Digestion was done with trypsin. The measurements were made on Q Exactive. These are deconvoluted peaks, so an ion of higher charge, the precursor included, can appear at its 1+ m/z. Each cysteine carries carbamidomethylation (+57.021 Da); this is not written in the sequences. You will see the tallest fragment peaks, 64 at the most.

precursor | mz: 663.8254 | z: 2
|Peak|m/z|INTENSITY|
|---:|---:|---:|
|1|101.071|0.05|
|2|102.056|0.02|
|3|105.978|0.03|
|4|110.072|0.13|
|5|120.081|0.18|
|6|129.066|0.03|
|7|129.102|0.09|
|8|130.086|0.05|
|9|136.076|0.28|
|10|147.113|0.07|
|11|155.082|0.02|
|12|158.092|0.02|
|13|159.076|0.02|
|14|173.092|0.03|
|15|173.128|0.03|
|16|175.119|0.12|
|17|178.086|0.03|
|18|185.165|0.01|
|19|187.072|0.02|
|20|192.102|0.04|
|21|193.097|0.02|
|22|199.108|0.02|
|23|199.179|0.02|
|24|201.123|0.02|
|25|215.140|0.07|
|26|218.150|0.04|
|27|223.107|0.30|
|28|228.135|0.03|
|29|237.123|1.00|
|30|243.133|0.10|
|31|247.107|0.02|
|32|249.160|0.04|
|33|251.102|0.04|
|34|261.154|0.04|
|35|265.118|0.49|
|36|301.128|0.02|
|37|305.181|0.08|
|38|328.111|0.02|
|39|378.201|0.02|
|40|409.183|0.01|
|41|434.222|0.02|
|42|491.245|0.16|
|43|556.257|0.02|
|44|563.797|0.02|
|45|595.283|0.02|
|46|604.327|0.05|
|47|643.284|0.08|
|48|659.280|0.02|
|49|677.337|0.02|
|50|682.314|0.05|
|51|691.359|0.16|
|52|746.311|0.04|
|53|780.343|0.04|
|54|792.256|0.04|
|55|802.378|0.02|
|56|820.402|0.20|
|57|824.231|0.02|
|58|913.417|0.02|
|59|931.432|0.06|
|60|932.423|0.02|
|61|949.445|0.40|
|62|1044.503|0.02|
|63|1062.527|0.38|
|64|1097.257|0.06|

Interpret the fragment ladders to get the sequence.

The precursor, m/z 663.8254 with charge state 2+, has neutral mass 1325.636 Da.

y-ion series, C-terminus onward, starting at 19.018 (water plus a proton):
y1 147.113: +128.095 = K
y2 218.150: +71.037 = A
y3 305.181: +87.031 = S
y4 434.222: +129.041 = E
y5 491.245: +57.023 = G
y6 604.327: +113.082 = L/I
y7 691.359: +87.032 = S
y8 820.402: +129.043 = E
y9 949.445: +129.043 = E
y10 1062.527: +113.082 = L/I
MH+ - last y ion: 264.12 = a gap (could be T + Y, in either order)

For the b series, read from the N-terminus and start from a proton (1.007):
b2 265.118: +264.111 = a gap (could be T + Y, in either order)
b3 378.201: +113.083 = L/I

So far the sequence reads <264.111>LEESLGESAK, with masses in place of the unread parts. L = Leu or Ile.

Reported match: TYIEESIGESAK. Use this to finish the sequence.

264.111 = TY (calculated 264.111)
Whole peptide: calculated 1325.635 Da, measured 1325.636.

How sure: 0.99
Identified fragments: 147.11 (y1); 218.15 (y2); 305.18 (y3); 434.22 (y4); 491.25 (y5); 604.33 (y6); 691.36 (y7); 820.40 (y8); 949.45 (y9); 1062.53 (y10); 265.12 (b2); 378.20 (b3); 129.10 (y1-H2O); 130.09 (y1-NH3); 201.12 (y2-NH3); 931.43 (y9-H2O); 932.42 (y9-NH3); 247.11 (b2-H2O); 237.12 (a2); 159.08 (internal SA); 187.07 (internal GE); 215.14 (internal IE-CO); 243.13 (internal IE); 102.06 (immonium E); 136.08 (immonium Y)